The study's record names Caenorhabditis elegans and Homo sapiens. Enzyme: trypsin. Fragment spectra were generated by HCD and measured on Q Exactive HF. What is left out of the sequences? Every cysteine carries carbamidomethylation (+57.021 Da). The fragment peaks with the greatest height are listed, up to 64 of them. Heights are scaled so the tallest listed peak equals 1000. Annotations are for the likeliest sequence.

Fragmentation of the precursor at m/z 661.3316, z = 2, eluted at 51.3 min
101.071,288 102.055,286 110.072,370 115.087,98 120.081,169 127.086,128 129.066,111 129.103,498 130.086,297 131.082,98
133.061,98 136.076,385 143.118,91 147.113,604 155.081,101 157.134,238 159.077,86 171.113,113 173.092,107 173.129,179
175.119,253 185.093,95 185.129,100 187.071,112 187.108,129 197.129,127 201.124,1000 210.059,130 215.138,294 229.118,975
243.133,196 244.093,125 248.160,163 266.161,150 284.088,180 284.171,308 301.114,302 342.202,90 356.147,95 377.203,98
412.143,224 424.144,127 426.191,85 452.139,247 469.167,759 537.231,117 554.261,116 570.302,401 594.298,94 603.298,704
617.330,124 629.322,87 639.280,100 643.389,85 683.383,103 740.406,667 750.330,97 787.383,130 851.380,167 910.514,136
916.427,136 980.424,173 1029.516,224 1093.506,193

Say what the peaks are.
y_1 +K 147.113, y_2 +H 284.171, y_5 +GTQ 570.302, y_6 +I 683.383, y_6^2 342.202, y_7 +G 740.406, y_9 +GI 910.514, b_3 +(pyro)-QGD 284.088, b_4 +Q 412.143, b_5 +G 469.167, b_7 +IG 639.280, y_1-H2O 129.103, y_1-NH3 130.086, y_2-H2O 266.161, b_5-NH3 452.139, int GDQ 301.114, Q immonium 101.071, H immonium 110.072

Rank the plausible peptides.
(pyro)-QGDQGIGIGTQHK - confident